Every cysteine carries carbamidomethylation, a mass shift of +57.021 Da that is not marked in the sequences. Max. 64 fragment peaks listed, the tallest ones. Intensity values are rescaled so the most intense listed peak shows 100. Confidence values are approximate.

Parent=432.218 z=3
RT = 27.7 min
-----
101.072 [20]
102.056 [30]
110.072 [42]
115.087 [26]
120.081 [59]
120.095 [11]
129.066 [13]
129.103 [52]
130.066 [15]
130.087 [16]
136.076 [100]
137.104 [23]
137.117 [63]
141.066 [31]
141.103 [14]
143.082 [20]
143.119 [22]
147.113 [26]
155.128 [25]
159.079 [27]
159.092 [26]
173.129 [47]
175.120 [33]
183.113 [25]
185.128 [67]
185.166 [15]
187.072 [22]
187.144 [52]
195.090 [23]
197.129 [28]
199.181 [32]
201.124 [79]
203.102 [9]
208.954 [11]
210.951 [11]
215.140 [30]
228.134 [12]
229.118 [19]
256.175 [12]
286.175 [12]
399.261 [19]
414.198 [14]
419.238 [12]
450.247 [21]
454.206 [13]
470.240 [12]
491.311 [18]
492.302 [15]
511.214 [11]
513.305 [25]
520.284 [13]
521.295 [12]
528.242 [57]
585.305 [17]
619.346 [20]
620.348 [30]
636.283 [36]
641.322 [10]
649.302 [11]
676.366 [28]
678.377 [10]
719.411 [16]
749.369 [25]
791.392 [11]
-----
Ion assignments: 110.072 = immonium H, 185.128 = y1, 195.090 = b2, 414.198 = y3, 454.206 = b5, 511.214 = y4-NH3, 528.242 = y4, 641.322 = y5
Interpretation: GHTTGLSLNNDR[+10.0083] (confidence 0.85)
Modified residues: a heavy SILAC label on R12 | Calculated monoisotopic mass: 1293.6301 Da | Share of listed intensity explained: 14% | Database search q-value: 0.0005 | Source protein: Microsomal triglyceride transfer protein large subunit (MTTP, P55157) | Residues: 21-32 | Order taken from the database: G1-H2, T3-G5, L6-S7, N10-D11

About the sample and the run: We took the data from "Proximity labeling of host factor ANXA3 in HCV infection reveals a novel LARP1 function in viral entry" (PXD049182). Conditions of this sample: organism: Homo sapiens; hepatitis C virus; strain: Huh7.5; material: cell lysate streptavidin pull-down; extract: biotinylated proteins, streptavidin enrichment, in-gel trypsin digest. Digestion: trypsin. The measurements used Q Exactive as the mass spectrometer and HCD for fragmentation.